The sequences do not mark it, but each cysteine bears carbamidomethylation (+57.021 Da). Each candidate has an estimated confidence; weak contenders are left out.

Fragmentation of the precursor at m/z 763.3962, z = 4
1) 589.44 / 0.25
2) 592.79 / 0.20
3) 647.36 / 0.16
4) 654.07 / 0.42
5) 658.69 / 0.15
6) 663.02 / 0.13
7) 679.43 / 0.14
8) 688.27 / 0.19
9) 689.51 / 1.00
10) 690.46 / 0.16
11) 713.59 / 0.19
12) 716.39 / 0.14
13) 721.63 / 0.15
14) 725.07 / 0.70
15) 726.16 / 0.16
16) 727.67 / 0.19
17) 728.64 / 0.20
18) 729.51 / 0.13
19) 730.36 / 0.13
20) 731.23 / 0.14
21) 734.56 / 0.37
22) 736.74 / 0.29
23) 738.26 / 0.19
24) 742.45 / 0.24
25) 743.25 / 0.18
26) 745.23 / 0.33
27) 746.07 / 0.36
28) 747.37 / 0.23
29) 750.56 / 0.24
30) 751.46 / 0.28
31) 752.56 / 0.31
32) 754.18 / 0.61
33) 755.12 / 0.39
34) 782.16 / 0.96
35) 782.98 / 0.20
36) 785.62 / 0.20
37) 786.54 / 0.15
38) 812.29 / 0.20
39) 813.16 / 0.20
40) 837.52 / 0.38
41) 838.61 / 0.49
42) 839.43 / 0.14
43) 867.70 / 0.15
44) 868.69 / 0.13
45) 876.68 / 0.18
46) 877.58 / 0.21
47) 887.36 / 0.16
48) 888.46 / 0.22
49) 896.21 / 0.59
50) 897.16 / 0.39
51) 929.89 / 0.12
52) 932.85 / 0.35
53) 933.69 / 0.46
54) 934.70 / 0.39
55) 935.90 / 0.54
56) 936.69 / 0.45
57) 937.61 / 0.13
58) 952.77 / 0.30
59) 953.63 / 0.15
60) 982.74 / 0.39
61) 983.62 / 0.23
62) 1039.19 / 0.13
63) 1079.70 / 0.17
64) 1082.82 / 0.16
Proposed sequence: KIYQNIQDGSLDLNAAESGVQHKPATPR
Confidence in the match: very likely
Modifications: none
Formula: C131H212N40O44
Monoisotopic mass: 3049.5581 Da
Precursor error: -0.8 ppm
Share of listed intensity explained: 23%
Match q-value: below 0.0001
Protein match: Ras-related protein Rab-14 (CGI_10018074, K1QC78)
Protein positions: 171-198
Measured neutral mass: 3049.556 Da
Fragment annotation: y14²⁺ = 725.07, y15²⁺ = 782.16, y16²⁺ = 838.61, y17²⁺ = 896.21, y18²⁺ = 952.77, b5 = 647.36, b7 = 888.46, b15²⁺ = 837.52, b6-H2O = 742.45

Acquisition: Source organism: Magallana gigas. Sample details: material: gill mitochondria; extract: phosphoprotein-enriched mitochondrial proteins. Proteolytic enzyme: trypsin. The fragment scans are low resolution (about ±0.5 m/z).